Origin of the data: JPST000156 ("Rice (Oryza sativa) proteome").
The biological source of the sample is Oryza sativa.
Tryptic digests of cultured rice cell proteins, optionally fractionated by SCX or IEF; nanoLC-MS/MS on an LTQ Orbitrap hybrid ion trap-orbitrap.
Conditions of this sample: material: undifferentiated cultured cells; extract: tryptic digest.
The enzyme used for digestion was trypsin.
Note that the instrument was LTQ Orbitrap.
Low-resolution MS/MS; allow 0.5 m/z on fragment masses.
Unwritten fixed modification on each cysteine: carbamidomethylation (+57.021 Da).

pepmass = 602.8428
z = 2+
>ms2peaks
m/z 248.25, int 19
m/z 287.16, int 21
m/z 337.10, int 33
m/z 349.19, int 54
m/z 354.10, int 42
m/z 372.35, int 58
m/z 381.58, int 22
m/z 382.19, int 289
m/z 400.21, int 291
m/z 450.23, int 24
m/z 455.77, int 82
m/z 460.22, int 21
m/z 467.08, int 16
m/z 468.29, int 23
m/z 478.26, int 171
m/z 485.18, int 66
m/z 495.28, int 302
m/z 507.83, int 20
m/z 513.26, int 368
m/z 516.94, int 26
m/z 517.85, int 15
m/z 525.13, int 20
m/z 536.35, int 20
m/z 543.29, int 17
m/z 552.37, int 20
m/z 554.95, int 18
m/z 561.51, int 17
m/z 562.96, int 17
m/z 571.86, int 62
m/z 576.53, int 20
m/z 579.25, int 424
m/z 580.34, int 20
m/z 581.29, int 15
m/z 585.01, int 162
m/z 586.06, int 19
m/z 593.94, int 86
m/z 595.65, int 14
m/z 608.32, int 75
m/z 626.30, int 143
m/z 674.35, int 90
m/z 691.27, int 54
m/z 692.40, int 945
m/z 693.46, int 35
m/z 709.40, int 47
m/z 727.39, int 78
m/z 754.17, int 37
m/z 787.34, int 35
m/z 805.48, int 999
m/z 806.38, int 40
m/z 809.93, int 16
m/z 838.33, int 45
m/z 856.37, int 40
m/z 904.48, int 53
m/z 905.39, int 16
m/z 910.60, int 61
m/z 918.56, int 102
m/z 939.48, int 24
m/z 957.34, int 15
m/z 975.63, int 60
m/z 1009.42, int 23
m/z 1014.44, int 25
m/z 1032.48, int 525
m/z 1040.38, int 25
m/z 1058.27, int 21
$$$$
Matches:
  TAGGLILTETTK (high, 99%)
PTMs: none | Monoisotopic mass: 1203.6711 Da | Precursor mass error: -0.0 ppm | Stretches of unproven order: T10-K12
Marked peaks: 287.16 b4 | 349.19 y3 | 382.19 b5-H2O | 400.21 b5 | 460.22 y4-H2O | 478.26 y4 | 495.28 b6-H2O | 513.26 b6 | 516.94 y10++ | 552.37 y11++ | 579.25 y5 | 580.34 y5 isotope | 593.94 parent-H2O++ | 608.32 b7-H2O | 626.30 b7 | 674.35 y6-H2O | 692.40 y6 | 693.46 y6 isotope | 709.40 b8-H2O | 727.39 b8 | 805.48 y7 | 806.38 y7 isotope | 856.37 b9 | 918.56 y8 | 939.48 b10-H2O | 975.63 y9 | 1032.48 y10